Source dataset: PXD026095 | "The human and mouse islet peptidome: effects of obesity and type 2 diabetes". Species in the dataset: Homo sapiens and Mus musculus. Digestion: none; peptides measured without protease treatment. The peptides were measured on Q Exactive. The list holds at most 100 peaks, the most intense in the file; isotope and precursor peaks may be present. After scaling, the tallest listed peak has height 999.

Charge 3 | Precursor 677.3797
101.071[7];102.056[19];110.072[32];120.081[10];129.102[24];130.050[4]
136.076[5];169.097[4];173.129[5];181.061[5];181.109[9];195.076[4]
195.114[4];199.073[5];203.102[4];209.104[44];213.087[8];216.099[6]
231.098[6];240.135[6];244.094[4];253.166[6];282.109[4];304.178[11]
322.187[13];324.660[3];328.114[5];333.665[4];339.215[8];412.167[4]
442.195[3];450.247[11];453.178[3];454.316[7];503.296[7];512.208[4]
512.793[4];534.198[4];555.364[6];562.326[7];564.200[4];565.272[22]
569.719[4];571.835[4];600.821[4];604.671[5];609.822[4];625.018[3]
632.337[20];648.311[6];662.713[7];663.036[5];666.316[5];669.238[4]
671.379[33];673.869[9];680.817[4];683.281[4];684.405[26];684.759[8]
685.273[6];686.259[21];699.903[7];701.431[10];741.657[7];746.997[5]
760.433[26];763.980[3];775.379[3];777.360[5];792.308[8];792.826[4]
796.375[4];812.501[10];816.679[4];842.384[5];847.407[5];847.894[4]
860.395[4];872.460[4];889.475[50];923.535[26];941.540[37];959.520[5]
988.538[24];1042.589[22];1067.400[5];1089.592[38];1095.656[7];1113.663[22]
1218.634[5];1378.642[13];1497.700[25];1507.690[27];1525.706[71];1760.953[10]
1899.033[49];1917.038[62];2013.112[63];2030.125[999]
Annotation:
mz,ion
503.296,y4
632.337,y5 +E
760.433,y6 +K
889.475,y7 +E
988.538,y8 +V
1089.592,y9 +T
1218.634,y10 +E
609.822,y10 2+
673.869,y11 2+ +K
1760.953,y15
1917.038,y16 +R
454.316,b4
555.364,b5 +T
684.405,b6 +E
812.501,b7 +K
941.540,b8 +E
1042.589,b9 +T
699.903,b12 2+ +VEK
1899.033,b16
600.821,y10-H2O 2+
253.166,b2-NH3
923.535,b8-H2O
512.793,b9-H2O 2+
562.326,b10-H2O 2+
671.379,prec-H2O 3+
2030.125,prec
101.071,immonium Q
102.056,immonium E
Candidate: LRAITEKETVEKERQSI (confident)
Monoisotopic mass: 2029.1168 Da
Precursor error: +0.2 ppm
Explained intensity: 69%
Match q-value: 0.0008
From protein: Secretogranin-3 (Scg3, P47867)
Protein positions: 81-97
Organism: Mus musculus
Measured neutral mass: 2029.117 Da
Stretches of unproven order: A3-I4, R14-S16